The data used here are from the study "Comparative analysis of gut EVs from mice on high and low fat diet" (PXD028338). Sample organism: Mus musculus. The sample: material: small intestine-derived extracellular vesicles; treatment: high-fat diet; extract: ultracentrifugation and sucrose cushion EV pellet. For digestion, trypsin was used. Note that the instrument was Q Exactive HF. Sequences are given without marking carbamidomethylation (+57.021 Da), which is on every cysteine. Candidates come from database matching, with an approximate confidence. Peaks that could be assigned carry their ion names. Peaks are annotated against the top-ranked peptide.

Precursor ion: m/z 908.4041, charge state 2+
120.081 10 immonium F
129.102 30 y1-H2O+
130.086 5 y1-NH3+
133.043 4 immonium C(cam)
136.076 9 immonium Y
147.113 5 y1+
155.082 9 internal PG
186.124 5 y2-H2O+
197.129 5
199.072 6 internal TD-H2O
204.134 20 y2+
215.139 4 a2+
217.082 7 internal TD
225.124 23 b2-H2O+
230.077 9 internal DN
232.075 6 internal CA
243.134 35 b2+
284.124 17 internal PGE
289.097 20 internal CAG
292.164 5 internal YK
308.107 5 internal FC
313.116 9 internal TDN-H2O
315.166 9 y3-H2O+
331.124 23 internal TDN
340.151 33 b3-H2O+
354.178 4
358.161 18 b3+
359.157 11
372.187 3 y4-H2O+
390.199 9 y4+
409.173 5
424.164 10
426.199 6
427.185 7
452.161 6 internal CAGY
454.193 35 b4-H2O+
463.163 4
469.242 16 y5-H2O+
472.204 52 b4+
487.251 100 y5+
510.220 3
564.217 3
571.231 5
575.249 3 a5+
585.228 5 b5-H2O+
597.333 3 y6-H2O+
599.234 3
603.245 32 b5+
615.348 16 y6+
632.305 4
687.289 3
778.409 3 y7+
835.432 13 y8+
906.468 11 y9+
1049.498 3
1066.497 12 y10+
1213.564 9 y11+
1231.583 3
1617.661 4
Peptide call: (fo)-ITDNMFCAGYKPGEGK (confidence 85%)
Calculated mass: 1814.7968 Da | Precursor mass error: -1.7 ppm | Share of listed intensity explained: 89% | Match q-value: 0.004 | Protein's organism: Bos taurus | Order not shown by the fragments: I1-T2, G13-E14